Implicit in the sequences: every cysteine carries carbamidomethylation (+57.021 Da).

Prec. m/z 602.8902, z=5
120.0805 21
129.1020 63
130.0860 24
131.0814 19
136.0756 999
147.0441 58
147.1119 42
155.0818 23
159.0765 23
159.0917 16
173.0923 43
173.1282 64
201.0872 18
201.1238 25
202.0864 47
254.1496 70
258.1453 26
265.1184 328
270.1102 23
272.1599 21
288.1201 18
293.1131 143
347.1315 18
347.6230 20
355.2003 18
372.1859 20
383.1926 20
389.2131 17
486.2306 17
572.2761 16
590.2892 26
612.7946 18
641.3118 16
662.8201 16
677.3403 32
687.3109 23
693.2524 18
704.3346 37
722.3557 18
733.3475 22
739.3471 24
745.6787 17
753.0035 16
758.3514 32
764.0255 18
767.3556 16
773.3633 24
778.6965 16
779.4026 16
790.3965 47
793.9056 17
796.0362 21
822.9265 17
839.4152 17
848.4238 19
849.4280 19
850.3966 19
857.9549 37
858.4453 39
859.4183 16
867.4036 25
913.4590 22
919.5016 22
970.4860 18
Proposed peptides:
1. YEASILTHDSSIRYLQEIYNSNNQK with an aluminium ion in place of three protons (+23.958 Da); the site is not settled: tentative
Measured neutral mass: 3009.415 Da
Explained peaks:
y1: 147.1119
y3: 389.2131
y5: 590.2892
y6: 704.3346
y7: 867.4036
y19 3+: 778.6965
b2: 293.1131
b6: 677.3403
y1-H2O: 129.1020
y1-NH3: 130.0860
y2-NH3: 258.1453
y3-NH3: 372.1859
y4-NH3: 486.2306
y5-H2O: 572.2761
y6-NH3: 687.3109
a2: 265.1184
internal AS-CO: 131.0814
internal AS: 159.0765
internal EA-CO: 173.0923
internal SI-CO: 173.1282
internal EA: 201.0872
internal SI: 201.1238
internal ASI-H2O: 254.1496
internal EAS-H2O: 270.1102
internal ASI: 272.1599
internal EAS: 288.1201
imm Y: 136.0756

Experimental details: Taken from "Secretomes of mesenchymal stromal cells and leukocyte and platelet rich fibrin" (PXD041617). Organism of origin: Homo sapiens. Recorded for this sample: material: L-PRF conditioned medium; extract: conditioned medium, 3 kDa ultrafiltration. Digested with trypsin. Run on LTQ Orbitrap Elite, fragmented with HCD.